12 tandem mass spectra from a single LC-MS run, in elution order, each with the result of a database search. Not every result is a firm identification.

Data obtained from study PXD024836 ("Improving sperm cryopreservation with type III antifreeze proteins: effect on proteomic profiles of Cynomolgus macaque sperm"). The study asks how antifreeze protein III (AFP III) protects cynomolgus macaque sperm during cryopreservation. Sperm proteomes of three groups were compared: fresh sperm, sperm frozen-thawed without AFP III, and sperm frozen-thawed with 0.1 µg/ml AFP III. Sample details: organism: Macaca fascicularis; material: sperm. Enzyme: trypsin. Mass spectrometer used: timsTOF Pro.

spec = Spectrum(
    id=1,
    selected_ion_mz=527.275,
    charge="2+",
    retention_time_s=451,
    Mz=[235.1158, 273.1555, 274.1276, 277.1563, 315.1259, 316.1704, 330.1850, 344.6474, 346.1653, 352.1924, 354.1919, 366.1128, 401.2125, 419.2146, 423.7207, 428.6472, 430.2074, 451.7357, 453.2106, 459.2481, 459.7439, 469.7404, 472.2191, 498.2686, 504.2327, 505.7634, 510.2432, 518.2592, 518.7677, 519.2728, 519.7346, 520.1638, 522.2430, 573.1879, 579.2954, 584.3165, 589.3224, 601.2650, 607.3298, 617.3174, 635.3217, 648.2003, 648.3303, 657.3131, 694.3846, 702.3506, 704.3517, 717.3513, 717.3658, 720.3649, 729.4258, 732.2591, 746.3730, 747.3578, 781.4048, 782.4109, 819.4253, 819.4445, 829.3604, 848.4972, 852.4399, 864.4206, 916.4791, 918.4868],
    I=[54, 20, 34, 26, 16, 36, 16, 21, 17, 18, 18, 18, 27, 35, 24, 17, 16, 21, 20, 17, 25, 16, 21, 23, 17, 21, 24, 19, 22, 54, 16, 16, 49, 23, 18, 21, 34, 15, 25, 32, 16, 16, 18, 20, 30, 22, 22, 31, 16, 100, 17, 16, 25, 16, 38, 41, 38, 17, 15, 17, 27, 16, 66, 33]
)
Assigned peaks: {"y4": 419.2146, "y6 +GI": 589.3224, "y7 +M": 720.3649, "y8 +V": 819.4253, "y9 +P": 916.4791, "b2 +HP": 235.1158, "b5 +VMG": 522.2430, "b6 +I": 635.3217, "y3-H2O": 273.1555, "y4-H2O": 401.2125, "y7-H2O": 702.3506, "b3-H2O": 316.1704, "b5-H2O": 504.2327, "b6-H2O": 617.3174, "a6": 607.3298, "internal MGIQ": 430.2074, "internal PVMGI": 498.2686}
What it could be:
1. HPVMGIQSGK | very high, 99%
Chemical formula: C45H76N14O13S
Calculated mass: 1052.5437 Da
Explained intensity: 37%

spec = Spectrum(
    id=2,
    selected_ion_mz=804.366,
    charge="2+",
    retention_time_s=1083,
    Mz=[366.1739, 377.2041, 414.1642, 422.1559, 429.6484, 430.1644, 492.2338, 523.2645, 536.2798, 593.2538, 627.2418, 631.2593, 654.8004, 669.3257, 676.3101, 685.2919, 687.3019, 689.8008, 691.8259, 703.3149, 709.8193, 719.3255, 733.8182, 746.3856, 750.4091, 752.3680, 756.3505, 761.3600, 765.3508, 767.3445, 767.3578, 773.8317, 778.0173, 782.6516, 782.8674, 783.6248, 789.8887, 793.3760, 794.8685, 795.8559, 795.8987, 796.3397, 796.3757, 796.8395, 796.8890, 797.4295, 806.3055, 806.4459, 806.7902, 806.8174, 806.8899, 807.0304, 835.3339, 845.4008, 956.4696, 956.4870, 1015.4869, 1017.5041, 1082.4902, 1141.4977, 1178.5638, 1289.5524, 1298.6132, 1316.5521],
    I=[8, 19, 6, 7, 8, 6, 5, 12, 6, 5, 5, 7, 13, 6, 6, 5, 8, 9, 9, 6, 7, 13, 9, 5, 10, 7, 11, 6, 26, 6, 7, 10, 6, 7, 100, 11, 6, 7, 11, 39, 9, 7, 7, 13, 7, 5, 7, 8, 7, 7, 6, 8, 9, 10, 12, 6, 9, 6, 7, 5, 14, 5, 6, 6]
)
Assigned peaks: {"y4": 492.2338, "y6 +LC[Carbamidomethyl]": 765.3508, "y8 +HI": 1015.4869, "y9 +Y": 1178.5638, "b4": 593.2538, "b7 +HIL": 956.4870, "y11-H2O 2+": 709.8193, "precursor-NH3 2+": 795.8559}
What it could be:
1. K[Carbamyl]EEYHILC[Carbamidomethyl]DTTR | low, 40%
2. another sequence or form | low, 60%

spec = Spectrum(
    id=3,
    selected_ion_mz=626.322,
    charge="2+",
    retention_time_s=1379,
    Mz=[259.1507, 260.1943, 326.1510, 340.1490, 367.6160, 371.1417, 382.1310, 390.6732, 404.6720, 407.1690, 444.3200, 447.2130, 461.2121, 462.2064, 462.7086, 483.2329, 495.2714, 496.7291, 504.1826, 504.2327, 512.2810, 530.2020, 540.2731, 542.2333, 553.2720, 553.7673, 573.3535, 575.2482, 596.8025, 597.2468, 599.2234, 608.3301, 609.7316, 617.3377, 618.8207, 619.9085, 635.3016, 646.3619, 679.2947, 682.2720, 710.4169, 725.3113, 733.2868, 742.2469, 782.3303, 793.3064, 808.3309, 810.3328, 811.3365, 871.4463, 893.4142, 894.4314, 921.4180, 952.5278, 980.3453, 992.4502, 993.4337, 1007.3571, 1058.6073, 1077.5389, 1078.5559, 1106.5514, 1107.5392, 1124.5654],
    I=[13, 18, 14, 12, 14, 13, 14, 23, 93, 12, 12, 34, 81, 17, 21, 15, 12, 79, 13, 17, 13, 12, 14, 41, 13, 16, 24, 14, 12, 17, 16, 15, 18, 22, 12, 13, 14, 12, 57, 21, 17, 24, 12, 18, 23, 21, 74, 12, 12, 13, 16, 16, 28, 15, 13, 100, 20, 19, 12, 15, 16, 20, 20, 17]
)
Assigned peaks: {"y2 +IK": 260.1943, "y4 +LA": 444.3200, "y5 +E": 573.3535, "y6 +H": 710.4169, "y8 +LE": 952.5278, "b4": 542.2333, "b5 +H": 679.2947, "b5 2+": 340.1490, "b6 +E": 808.3309, "b6 2+": 404.6720, "b7 +L": 921.4180, "b7 2+": 461.2121, "b8 +A": 992.4502, "b8 2+": 496.7291, "b9 2+ +I": 553.2720}
What it could be:
1. C[Pyro-carbamidomethyl]RLEHELAIK | moderate, 75%
2. another sequence or form | very low, 25%

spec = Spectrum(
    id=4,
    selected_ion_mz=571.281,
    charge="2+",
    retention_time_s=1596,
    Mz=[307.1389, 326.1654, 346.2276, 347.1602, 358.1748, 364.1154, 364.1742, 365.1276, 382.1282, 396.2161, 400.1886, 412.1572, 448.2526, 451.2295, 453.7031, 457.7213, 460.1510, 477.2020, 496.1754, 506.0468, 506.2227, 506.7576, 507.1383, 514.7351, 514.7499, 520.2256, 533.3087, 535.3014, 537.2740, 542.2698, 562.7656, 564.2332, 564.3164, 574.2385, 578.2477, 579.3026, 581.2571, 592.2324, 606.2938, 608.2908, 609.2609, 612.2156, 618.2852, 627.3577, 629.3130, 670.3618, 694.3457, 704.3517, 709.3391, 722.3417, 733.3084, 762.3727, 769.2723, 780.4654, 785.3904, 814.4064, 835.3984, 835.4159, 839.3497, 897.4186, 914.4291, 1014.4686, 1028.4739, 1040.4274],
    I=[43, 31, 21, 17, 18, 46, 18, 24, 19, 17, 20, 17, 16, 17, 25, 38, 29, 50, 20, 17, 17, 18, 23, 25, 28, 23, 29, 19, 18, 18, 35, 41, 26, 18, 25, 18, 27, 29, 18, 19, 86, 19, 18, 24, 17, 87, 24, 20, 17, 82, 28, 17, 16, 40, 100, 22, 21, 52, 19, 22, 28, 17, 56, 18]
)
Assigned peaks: {"y2 +C[Carbamidomethyl]K": 307.1389, "y4 +LL": 533.3087, "y5 +H": 670.3618, "y6 +D": 785.3904, "y7 +E": 914.4291, "y7 2+": 457.7213, "y8 +N": 1028.4739, "y8 2+": 514.7499, "b5": 609.2609, "b6 +L": 722.3417, "b7 +L": 835.4159, "y7-NH3": 897.4186, "y8-NH3 2+": 506.2227, "b5-NH3": 592.2324, "a6": 694.3457, "precursor-NH3 2+": 562.7656, "internal NEDH": 496.1754}
What it could be:
1. LNEDHLLC[Carbamidomethyl]K | very high, 99%
Chemical formula: C48H80N14O16S
Calculated mass: 1140.5597 Da
Explained intensity: 42%

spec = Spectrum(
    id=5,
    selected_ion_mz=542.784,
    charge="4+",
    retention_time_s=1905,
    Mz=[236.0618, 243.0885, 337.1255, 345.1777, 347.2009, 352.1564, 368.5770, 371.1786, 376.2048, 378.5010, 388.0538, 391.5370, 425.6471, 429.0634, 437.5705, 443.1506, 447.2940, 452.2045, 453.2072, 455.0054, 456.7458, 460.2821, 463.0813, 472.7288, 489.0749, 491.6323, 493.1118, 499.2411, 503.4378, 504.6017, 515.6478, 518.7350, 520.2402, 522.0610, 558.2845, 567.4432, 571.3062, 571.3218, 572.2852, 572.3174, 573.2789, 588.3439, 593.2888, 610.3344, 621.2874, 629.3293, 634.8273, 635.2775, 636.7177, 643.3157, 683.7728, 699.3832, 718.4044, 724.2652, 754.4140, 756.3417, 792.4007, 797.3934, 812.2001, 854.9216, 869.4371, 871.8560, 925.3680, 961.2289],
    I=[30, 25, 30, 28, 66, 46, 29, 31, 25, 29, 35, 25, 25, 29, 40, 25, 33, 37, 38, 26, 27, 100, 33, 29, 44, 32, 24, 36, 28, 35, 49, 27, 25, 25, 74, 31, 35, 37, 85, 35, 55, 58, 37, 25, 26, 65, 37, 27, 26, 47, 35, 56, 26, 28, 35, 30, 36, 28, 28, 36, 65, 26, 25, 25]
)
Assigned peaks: {"y3 +ATR": 347.2009, "y4 +L": 460.2821, "y5 +Q": 588.3439, "b3 +DHV": 352.1564, "b7": 869.4371, "b9 2+ +HH": 572.2852, "y5-NH3": 571.3218, "y6-H2O": 699.3832, "y7-NH3": 797.3934, "y10-H2O 2+": 572.3174}
What it could be:
1. DHVYLQLHHLPPEQLATR isolated at M+1 | low, 40%
2. another sequence or form | low, 60%

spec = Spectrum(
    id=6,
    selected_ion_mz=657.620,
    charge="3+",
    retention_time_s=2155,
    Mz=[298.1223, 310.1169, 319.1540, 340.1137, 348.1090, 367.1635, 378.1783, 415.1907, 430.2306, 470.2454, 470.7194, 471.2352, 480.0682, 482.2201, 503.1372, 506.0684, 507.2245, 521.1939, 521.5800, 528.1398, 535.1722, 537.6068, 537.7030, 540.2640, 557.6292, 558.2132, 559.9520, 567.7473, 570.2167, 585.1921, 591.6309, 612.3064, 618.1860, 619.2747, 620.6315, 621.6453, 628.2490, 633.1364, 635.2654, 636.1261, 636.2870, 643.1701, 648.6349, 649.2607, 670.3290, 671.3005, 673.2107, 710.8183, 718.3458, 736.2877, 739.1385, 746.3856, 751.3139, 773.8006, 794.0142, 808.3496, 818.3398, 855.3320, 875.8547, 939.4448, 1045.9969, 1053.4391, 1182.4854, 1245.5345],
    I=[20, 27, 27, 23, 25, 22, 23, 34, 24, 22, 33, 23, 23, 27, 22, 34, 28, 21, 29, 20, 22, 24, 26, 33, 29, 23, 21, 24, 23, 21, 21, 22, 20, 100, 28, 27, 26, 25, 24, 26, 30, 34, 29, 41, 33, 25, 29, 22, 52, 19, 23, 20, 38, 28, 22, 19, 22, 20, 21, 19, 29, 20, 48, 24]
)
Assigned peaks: {"y3 +GDK": 319.1540, "y4 +Y": 482.2201, "y5 +H": 619.2747, "y6 +V": 718.3458, "y9 +DGY": 1053.4391, "y10 +E": 1182.4854, "y13 2+ +SMT": 751.3139, "b4": 470.2454, "b6-NH3": 671.3005, "b14-NH3 2+": 818.3398}
What it could be:
1. PMQLSMTEDGYVHYGDK | high, 85%
2. another sequence or form | very low, 15%
Chemical formula: C85H127N21O29S2
Calculated mass: 1969.8550 Da
Explained intensity: 22%

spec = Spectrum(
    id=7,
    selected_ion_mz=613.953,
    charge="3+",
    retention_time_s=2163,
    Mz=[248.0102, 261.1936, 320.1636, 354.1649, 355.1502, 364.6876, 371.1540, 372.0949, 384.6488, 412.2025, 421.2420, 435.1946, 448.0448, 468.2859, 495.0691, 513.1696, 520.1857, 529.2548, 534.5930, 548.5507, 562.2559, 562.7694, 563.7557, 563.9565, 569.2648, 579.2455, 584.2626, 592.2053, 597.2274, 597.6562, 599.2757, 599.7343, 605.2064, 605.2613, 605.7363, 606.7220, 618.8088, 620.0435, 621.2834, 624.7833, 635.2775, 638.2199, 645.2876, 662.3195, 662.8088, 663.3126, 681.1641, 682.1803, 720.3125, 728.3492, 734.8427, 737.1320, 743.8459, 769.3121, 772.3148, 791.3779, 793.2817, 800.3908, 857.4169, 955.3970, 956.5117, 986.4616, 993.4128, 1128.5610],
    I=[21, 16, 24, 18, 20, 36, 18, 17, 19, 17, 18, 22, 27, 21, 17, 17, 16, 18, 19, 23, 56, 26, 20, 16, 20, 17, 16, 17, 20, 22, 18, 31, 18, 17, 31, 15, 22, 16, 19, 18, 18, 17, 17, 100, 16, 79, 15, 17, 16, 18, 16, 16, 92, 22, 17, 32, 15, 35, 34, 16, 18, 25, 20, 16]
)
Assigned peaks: {"y4": 468.2859, "y6 2+ +ME": 364.6876, "y7 +E": 857.4169, "y8 +E": 986.4616, "y9 2+ +H": 562.2559, "y10 2+ +L": 618.8088, "y11 2+ +S": 662.3195, "y12 2+ +Y": 743.8459, "y13 2+ +L": 800.3908, "b3 +[Glu->pyro-Glu]-EEL": 354.1649, "y12-H2O 2+": 734.8427, "y13-H2O 2+": 791.3779}
What it could be:
1. [Glu->pyro-Glu]-EELYSLHEEMEHLAK | moderate, 70%
2. another sequence or form | very low, 30%

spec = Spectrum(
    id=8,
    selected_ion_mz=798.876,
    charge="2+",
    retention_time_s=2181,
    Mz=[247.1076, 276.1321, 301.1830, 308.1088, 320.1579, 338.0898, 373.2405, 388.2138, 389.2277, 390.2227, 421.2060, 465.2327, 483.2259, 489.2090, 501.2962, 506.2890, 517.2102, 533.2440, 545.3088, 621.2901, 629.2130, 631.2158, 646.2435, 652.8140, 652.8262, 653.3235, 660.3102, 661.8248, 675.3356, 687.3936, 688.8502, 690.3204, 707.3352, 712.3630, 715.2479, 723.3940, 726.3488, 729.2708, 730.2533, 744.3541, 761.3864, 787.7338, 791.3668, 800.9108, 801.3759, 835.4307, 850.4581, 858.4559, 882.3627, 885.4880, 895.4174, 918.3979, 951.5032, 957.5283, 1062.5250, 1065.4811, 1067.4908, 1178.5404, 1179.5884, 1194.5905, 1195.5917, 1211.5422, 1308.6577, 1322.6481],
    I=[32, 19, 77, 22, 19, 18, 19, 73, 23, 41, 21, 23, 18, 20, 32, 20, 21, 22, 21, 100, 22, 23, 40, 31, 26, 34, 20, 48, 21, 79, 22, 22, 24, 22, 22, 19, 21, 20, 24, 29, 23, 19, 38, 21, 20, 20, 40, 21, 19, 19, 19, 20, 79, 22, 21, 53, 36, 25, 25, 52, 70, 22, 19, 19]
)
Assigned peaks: {"y3 +PGK": 301.1830, "y4 +S": 388.2138, "y5 +L": 501.2962, "y7 +SV": 687.3936, "y8 +Y": 850.4581, "y9 +T": 951.5032, "y11 +NE": 1194.5905, "b5": 646.2435, "y10-H2O": 1062.5250, "b5-NH3": 629.2130, "b6-H2O": 729.2708, "y11 isotope": 1195.5917}
What it could be:
1. C[Carbamidomethyl]LQ[Deamidated]NETYSVLSPGK | low, 40%
2. another sequence or form | low, 60%

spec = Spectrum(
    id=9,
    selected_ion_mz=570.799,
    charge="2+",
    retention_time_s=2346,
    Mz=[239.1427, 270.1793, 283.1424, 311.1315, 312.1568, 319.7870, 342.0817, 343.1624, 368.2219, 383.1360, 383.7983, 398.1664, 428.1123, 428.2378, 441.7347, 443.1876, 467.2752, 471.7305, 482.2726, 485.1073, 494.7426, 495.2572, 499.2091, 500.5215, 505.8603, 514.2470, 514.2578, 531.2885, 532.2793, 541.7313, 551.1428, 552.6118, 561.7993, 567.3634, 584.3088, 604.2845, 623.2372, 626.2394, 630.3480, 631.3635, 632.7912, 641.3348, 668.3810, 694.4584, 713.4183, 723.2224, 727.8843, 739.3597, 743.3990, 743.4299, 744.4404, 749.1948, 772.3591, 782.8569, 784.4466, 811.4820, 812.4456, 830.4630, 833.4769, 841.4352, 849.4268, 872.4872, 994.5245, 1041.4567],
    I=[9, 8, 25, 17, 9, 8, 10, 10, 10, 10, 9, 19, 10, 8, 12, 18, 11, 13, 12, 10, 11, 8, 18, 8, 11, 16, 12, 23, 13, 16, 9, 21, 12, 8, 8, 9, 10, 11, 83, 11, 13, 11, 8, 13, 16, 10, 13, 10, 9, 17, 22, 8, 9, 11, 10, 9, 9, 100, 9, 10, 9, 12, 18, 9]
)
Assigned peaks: {"y5": 531.2885, "y6 +V": 630.3480, "y7 +L": 743.4299, "y8 +S": 830.4630, "b2 +FY": 311.1315, "b3 +S": 398.1664, "y5-NH3": 514.2578, "y8-H2O": 812.4456, "a2": 283.1424, "precursor-H2O 2+": 561.7993, "internal LVG": 270.1793}
What it could be:
1. FYSLVGAVER | high, 85%
2. another sequence or form | very low, 15%
Chemical formula: C53H81N13O15
Calculated mass: 1139.5975 Da
Explained intensity: 35%

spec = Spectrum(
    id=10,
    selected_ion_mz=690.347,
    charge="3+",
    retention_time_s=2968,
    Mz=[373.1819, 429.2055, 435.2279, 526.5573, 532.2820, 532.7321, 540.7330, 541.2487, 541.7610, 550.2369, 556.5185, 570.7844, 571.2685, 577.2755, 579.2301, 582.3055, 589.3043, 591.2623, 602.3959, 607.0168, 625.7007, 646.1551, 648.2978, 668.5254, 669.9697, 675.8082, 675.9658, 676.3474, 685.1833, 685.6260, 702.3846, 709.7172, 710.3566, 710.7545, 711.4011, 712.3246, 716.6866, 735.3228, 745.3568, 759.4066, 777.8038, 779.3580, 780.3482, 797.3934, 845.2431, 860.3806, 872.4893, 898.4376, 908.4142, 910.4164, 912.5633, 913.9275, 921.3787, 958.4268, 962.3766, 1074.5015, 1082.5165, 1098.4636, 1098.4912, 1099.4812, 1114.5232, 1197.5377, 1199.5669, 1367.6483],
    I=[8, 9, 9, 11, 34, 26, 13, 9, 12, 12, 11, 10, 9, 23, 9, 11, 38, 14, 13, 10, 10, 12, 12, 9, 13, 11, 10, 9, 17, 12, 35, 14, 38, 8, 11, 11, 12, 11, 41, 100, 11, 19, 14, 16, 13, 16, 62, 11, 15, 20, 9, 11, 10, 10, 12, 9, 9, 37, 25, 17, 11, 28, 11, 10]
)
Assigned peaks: none made
What it could be: no confident match

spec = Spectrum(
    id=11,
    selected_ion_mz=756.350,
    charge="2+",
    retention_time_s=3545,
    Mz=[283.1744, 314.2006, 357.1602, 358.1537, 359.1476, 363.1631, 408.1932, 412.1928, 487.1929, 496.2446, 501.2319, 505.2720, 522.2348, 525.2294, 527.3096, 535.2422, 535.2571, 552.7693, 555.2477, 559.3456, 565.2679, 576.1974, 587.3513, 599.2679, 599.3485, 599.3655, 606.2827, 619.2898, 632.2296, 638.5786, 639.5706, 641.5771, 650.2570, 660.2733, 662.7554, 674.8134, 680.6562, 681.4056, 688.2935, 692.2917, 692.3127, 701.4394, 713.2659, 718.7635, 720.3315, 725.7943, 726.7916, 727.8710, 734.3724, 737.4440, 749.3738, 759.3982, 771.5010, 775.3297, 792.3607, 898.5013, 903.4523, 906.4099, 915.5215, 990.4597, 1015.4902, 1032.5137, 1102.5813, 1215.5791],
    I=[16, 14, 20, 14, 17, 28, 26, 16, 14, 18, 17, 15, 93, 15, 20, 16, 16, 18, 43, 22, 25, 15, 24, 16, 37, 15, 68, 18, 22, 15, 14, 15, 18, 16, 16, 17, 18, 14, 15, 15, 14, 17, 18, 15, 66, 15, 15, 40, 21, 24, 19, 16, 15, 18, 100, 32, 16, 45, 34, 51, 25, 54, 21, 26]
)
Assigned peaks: {"y4": 522.2348, "y6 +PT": 720.3315, "y7 +W": 906.4099, "b4": 535.2422, "b5 +A": 606.2827, "b6 +W": 792.3607, "b8 +PT": 990.4597, "b10 +PQ": 1215.5791, "b6-NH3": 775.3297, "b9-H2O 2+": 535.2571, "internal YQA": 363.1631}
What it could be:
1. DKYQAWPTPQMF | moderate, 80%
2. another sequence or form | very low, 20%

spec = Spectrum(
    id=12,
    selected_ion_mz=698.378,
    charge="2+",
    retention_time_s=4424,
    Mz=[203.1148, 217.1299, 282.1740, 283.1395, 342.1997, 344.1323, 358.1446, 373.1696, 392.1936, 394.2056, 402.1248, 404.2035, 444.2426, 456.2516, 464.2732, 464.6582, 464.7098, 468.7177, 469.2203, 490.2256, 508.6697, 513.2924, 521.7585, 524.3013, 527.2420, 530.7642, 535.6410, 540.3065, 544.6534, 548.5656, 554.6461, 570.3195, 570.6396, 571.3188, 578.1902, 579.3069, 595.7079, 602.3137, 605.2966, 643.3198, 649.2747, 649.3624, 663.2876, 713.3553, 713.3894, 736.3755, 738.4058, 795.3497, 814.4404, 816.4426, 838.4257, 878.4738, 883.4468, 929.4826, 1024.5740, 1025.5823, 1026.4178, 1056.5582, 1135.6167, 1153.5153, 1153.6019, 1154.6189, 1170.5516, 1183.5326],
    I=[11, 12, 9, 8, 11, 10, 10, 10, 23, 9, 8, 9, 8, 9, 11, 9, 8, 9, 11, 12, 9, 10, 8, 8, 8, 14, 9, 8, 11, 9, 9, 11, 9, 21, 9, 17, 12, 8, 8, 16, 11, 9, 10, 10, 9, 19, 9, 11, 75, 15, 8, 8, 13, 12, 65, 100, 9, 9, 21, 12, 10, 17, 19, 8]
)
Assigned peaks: {"y4": 570.3195, "y6 +PF": 814.4404, "y7 2+ +L": 464.2732, "y8 +P": 1024.5740, "y9 +E": 1153.6019, "b4": 469.2203, "y9-H2O": 1135.6167, "internal PFF": 392.1936}
What it could be:
1. LEEPLPFFYLK | moderate, 75%
2. another sequence or form | very low, 25%